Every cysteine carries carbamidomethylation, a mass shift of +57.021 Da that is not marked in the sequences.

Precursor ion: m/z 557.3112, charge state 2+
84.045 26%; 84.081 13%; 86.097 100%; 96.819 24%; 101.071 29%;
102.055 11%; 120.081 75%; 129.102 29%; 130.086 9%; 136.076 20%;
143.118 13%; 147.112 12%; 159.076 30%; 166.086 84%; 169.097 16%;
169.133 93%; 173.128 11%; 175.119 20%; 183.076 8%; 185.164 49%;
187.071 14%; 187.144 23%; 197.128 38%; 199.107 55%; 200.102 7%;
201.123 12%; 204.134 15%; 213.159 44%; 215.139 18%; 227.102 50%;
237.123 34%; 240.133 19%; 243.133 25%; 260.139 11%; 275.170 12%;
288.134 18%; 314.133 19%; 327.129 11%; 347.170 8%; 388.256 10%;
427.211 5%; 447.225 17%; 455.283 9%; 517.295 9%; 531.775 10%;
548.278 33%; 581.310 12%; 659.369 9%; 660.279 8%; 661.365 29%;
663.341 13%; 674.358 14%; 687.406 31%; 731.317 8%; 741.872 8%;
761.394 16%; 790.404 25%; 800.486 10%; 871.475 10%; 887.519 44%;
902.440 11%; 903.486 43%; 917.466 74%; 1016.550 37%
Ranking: {"PESIGIELAGK": "99%"}
Chemical formula: C49H84N12O17
Calculated mass: 1112.6077 Da
Backbone bonds with an ion: 9 of 10
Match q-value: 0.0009
Neutral mass: 1112.608 Da
Peptide ends: one end was not made by the enzyme
Stretches of unproven order: G5-I6
Interpreted peaks:
84.045 26% = Imm-E-H2O; 84.081 13% = Imm-K-NH3; 86.097 100% = Imm-L/I; 96.819 24% = ?; 101.071 29% = ?;
102.055 11% = Imm-E; 120.081 75% = ?; 129.102 29% = y1-H2O+; 130.086 9% = y1-NH3+; 136.076 20% = ?;
143.118 13% = ?; 147.112 12% = y1+; 159.076 30% = ?; 166.086 84% = ?; 169.097 16% = ?;
169.133 93% = ?; 173.128 11% = ?; 175.119 20% = ?; 183.076 8% = ?; 185.164 49% = ?;
187.071 14% = ?; 187.144 23% = ?; 197.128 38% = ?; 199.107 55% = a2+; 200.102 7% = ?;
201.123 12% = ?; 204.134 15% = y2+; 213.159 44% = ?; 215.139 18% = ?; 227.102 50% = b2+;
237.123 34% = ?; 240.133 19% = ?; 243.133 25% = ?; 260.139 11% = ?; 275.170 12% = y3+;
288.134 18% = ?; 314.133 19% = b3+; 327.129 11% = ?; 347.170 8% = ?; 388.256 10% = y4+;
427.211 5% = b4+; 447.225 17% = ?; 455.283 9% = ?; 517.295 9% = y5+; 531.775 10% = ?;
548.278 33% = ?; 581.310 12% = ?; 659.369 9% = ?; 660.279 8% = ?; 661.365 29% = ?;
663.341 13% = ?; 674.358 14% = ?; 687.406 31% = y7+; 731.317 8% = ?; 741.872 8% = ?;
761.394 16% = ?; 790.404 25% = ?; 800.486 10% = y8+; 871.475 10% = ?; 887.519 44% = y9+;
902.440 11% = ?; 903.486 43% = ?; 917.466 74% = ?; 1016.550 37% = y10+

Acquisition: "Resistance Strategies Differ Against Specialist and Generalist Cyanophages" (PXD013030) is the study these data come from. Digestion protease: trypsin. The spectra come from Q Exactive, and fragmentation was by HCD.